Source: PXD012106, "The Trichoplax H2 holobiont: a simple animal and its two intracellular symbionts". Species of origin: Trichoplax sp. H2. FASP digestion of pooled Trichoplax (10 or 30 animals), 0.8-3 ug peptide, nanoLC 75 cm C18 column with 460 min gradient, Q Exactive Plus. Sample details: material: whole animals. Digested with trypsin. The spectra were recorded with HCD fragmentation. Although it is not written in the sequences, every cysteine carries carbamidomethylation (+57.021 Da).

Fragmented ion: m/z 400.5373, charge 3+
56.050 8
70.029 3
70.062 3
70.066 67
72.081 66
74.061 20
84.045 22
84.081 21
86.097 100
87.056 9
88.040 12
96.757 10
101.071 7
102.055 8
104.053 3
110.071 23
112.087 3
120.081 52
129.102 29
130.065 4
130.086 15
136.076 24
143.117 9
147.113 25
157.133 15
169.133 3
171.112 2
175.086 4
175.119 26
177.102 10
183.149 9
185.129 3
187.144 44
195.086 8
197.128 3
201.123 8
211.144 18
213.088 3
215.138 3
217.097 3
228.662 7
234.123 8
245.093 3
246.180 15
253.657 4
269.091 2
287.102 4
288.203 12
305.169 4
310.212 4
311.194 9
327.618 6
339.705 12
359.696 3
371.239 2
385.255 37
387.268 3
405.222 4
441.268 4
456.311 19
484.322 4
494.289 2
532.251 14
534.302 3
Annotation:
ion	m/z
y1 +R	175.119
y2 +L	288.203
y3 +P	385.255
y4 +V	484.322
y5^2 +H	311.194
y6^2 +G	339.705
y7^2 +M	405.222
b2-NH3	245.093
a1	87.056
a2	234.123
internal-VP-CO	169.133
internal-PL-CO	183.149
internal-GH	195.086
internal-VP	197.128
internal-PL	211.144
internal-VPL	310.212
imm(P)	70.066
imm(V)	72.081
imm(E-H2O)	84.045
imm(L/I)	86.097
imm(E)	102.055
imm(M)	104.053
imm(H)	110.071
imm(R-NH3)	112.087
imm(F)	120.081
Top candidate: NFEMGHVPLR (0.99)
PTMs: none | Explained intensity: 58% | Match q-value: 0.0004 | Residues whose order the peaks leave open: N1-E3